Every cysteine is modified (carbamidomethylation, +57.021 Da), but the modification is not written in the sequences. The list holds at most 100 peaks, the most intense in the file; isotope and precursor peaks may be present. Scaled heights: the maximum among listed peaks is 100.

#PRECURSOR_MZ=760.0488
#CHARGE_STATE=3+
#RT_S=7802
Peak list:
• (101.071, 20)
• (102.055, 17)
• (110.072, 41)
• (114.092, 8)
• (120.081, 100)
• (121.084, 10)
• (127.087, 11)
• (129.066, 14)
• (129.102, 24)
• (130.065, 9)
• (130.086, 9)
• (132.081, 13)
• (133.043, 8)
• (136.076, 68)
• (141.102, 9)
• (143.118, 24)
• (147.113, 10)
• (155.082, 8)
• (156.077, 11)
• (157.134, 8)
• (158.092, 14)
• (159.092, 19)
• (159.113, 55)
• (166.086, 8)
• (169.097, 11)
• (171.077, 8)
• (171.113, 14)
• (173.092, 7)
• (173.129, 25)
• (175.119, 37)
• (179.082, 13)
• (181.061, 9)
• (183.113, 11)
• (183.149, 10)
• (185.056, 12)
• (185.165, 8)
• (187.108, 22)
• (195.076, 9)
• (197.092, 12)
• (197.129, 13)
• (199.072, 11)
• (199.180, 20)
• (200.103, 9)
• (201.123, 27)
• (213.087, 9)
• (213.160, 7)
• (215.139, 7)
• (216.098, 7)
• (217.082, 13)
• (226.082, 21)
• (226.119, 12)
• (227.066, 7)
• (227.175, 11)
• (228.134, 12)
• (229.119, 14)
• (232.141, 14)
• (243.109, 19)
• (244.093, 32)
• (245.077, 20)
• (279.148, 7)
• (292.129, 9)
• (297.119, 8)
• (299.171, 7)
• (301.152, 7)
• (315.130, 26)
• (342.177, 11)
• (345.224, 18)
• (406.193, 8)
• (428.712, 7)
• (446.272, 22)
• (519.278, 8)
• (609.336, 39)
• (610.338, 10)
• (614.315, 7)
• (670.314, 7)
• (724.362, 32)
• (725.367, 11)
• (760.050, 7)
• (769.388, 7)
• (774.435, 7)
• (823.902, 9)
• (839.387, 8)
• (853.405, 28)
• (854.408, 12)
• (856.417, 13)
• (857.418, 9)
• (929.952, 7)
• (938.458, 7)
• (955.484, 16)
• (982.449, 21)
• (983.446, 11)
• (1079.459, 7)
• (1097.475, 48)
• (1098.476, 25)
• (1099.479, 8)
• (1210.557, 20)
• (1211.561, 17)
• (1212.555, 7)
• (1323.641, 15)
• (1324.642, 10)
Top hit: SVNEALNQVLIDEEDYTGLR [highly likely, 90%]
Molecular formula: C97H156N26O37
Monoisotopic mass: 2277.1125 Da
Precursor mass error: +5.3 ppm
Matched intensity: 47%
Cleavages seen: 14 of 19
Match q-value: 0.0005
Protein match: Clathrin heavy chain (bma-chc-1, A0A0H5SLM6)
Position in protein: 1464-1483
Precursor neutral mass: 2277.125 Da
Order taken from the database: S1-V2, E4-L6, N7-Q8, G18-L19
Assignments: 175.12 y1 +R, 345.22 y3 +GL, 446.27 y4 +T, 609.34 y5 +Y, 724.36 y6 +D, 853.41 y7 +E, 982.45 y8 +E, 1097.48 y9 +D, 1210.56 y10 +I, 1323.64 y11 +L, 187.11 b2 +SV, 301.15 b3 +N, 614.32 b6 +EAL, 856.42 b8 +NQ, 955.48 b9 +V, 158.09 y1-NH3, 1079.46 y9-H2O, 823.90 y14-H2O++, 169.10 b2-H2O, 839.39 b8-NH3, 938.46 b9-NH3, 159.11 a2, 760.05 parent+++, 297.12 internal NEA-H2O, 299.17 internal ALN, 315.13 internal NEA, 342.18 internal NQV, 101.07 Imm-Q, 102.06 Imm-E, 136.08 Imm-Y, 610.34 y5 M+1, 725.37 y6 M+1, 854.41 y7 M+1, 857.42 b8 M+1, 983.45 y8 M+1, 1098.48 y9 M+1, 1099.48 y9 M+2, 1211.56 y10 M+1, 1212.56 y10 M+2, 1324.64 y11 M+1

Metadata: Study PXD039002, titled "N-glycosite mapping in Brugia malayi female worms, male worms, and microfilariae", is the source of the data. Taxon: Brugia malayi. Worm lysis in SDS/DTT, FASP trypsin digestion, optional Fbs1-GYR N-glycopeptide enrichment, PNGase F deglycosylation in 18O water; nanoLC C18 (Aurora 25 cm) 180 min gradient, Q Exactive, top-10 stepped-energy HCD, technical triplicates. Experimental condition: material: microfilariae; time: microfilariae; treatment: PNGase F deglycosylation in 18O water; extract: total tryptic peptides (no enrichment). Cleaved with trypsin. Spectra from Q Exactive, fragmentation method HCD.